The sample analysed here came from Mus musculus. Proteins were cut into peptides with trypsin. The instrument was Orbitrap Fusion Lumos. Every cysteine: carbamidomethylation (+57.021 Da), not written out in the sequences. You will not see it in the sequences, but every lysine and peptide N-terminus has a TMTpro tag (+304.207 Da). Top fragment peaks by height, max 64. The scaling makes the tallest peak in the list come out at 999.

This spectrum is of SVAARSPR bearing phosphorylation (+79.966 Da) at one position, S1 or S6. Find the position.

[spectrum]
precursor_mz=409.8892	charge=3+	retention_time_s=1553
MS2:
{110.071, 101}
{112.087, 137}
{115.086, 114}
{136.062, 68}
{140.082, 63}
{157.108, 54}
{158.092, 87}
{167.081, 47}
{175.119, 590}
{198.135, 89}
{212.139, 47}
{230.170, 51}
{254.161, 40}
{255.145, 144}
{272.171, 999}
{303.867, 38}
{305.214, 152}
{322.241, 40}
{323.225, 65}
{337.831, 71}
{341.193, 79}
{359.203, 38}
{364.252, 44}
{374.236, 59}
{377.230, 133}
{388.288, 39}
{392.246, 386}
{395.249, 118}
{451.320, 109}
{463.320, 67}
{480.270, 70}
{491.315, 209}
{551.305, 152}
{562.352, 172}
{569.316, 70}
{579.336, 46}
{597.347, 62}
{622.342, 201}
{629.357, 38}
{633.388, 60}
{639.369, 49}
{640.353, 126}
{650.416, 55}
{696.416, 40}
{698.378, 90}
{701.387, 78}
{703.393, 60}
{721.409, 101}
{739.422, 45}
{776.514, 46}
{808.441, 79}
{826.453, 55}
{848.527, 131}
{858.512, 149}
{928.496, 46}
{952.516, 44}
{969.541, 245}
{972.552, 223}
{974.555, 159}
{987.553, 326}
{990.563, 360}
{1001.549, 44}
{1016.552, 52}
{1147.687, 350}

The position is S6, as in SVAARS[Phospho]PR. On the basis of b1+ at 392.246, b2+ at 491.315 and b3+ at 562.352, the site that fits is S6, not S1.

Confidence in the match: almost certain
Marked peaks: 112.09 (imm(R-NH3)), 157.11 (y1-H2O+), 158.09 (y1-NH3+), 175.12 (y1+), 254.16 (y2-H2O+), 255.15 (y2-NH3+), 272.17 (y2+), 305.21 (tag ion), 341.19 (y3-H3PO4+), 364.25 (a1+), 377.23 (precursor-H3PO4+++), 392.25 (b1+), 395.25 (b5++), 463.32 (a2+), 491.32 (b2+), 562.35 (b3+), 633.39 (b4+), 639.37 (y6-H3PO4+), 858.51 (b6-H3PO4+)